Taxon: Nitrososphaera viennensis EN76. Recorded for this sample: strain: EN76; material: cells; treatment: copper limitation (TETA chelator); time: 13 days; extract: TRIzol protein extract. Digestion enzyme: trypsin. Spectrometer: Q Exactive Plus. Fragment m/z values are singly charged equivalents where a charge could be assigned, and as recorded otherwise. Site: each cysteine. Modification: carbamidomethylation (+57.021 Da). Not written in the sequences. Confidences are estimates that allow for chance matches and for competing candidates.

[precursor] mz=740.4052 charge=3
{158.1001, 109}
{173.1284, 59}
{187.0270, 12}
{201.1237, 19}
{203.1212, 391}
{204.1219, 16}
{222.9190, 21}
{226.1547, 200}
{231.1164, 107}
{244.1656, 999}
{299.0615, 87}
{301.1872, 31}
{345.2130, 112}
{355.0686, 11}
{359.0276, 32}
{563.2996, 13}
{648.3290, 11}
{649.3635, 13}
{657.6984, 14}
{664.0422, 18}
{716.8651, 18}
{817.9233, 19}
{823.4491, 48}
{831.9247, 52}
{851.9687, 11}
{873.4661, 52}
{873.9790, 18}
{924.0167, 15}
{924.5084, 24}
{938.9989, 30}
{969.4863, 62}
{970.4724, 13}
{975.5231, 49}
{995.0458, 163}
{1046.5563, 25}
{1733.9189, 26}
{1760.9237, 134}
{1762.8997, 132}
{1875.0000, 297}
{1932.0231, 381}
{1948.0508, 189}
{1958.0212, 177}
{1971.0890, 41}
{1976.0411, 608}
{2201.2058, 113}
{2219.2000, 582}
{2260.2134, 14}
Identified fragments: 244.1656 [y2] | 1976.0411 [b17] | 2219.2000 [precursor] | 203.1212 [a2] | 1875.0000 [b16] | 226.1547 [y2-H2O] | 1948.0508 [a17] | 1958.0212 [b17-H2O] | 995.0458 [y17++] | 345.2130 [y3] | 231.1164 [b2] | 969.4863 [b9] | 831.9247 [b14++] | 1971.0890 [y17-H2O] | 563.2996 [b10++]
Proposed peptide: MVPAVERADRNYFIVLTPK, probability 90%
Modifications: none; Calculated monoisotopic mass: 2218.1932 Da; Bonds covered: 6 of 18; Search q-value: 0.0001; Protein: Uncharacterized protein (NVIE_007960, A0A060HN70); Protein's organism: Nitrososphaera viennensis; Neutral mass: 2218.194 Da; Stretches of unproven order: M1-V2, P3-D9, N11-I14, V15-L16, P18-K19